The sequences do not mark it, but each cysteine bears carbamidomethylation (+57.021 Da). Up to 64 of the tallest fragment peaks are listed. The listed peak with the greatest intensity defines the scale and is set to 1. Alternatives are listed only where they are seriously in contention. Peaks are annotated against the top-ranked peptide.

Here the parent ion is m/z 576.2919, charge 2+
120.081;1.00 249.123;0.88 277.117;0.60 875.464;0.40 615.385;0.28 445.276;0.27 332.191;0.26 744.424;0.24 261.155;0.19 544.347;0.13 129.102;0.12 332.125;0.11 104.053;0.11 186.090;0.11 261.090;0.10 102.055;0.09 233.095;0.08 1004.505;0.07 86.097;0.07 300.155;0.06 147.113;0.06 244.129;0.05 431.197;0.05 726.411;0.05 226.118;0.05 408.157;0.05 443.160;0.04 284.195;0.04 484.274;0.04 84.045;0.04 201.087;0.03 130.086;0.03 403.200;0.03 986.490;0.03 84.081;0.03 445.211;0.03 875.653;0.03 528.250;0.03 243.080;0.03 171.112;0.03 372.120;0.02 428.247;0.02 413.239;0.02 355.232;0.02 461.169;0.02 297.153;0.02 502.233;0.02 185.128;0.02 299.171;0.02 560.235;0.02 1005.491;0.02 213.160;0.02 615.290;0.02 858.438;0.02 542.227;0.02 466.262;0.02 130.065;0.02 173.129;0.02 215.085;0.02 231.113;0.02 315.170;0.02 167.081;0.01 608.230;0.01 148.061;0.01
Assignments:
- Imm-E-H2O, 84.045
- Imm-K-NH3, 84.081
- Imm-L/I, 86.097
- Imm-E, 102.055
- Imm-M, 104.053
- Imm-F, 120.081
- y1-H2O, 129.102
- y1-NH3, 130.086
- y1, 147.113
- int AV, 171.112
- int LA, 185.128
- int EA, 201.087
- int VL, 213.160
- int EM-CO, 233.095
- int EM-H2O, 243.080
- y2-NH3, 244.129
- a2, 249.123
- int EM, 261.090
- y2, 261.155
- b2, 277.117
- int AVL, 284.195
- int LAN, 299.171
- int EAV, 300.155
- int MEA, 332.125
- y3, 332.191
- int AVLA, 355.232
- b3, 408.157
- int EAVL, 413.239
- y4-NH3, 428.247
- int MEAV, 431.197
- y4, 445.276
- int EMEA, 461.169
- y5, 544.347
- b5, 608.230
- y6, 615.385
- y7-H2O, 726.411
- y7, 744.424
- y8-NH3, 858.438
- y8, 875.464
- y9-H2O, 986.490
- y9, 1004.505
ID: FEMEAVLANK (0.99)
PTMs: none; Molecular formula: C51H82N12O16S; Calculated mass: 1150.5692 Da; Error: +0.0 ppm; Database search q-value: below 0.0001; From protein: 2-cys peroxiredoxin (BATR1942_04875, A0ABM5LVR2); Organism: Bacillus atrophaeus; Neutral mass: 1150.569 Da

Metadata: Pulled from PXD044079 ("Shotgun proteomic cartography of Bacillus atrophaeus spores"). Species sampled: Bacillus atrophaeus ATCC 9372. Shotgun proteomics was used to catalogue the proteome of Bacillus atrophaeus spores, a biological indicator used to test decontamination procedures. Four spore protein samples were analysed. The sample: strain: ATCC 9372; material: spores; extract: SDS-PAGE single band, trypsin digest. The protease here was trypsin. MS instrument: Q Exactive HF.